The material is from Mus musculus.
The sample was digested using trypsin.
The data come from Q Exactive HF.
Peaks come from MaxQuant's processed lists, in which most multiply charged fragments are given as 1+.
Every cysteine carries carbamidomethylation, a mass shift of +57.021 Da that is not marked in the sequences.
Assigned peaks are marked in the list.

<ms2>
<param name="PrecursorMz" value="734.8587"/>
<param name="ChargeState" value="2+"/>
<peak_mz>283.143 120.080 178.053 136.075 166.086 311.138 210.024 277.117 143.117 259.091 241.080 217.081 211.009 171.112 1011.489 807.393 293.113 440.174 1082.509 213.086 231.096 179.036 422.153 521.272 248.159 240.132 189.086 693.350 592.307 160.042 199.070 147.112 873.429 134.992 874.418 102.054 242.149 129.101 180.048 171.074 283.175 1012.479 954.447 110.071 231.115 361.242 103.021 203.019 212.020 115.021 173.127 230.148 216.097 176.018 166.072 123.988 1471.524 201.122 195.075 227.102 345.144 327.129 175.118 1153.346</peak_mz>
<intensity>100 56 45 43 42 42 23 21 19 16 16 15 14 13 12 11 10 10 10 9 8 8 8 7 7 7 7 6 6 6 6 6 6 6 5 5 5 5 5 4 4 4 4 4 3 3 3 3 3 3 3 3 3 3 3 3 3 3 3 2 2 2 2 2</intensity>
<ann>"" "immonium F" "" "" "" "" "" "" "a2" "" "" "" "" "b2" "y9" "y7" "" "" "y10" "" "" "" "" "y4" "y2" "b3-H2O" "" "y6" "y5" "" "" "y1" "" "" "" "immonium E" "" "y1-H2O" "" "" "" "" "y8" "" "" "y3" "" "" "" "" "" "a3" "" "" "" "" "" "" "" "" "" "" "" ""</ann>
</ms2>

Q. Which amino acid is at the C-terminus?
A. Lysine, K.

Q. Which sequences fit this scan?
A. GLSEAGFNTACLTK
Posterior probability: 99%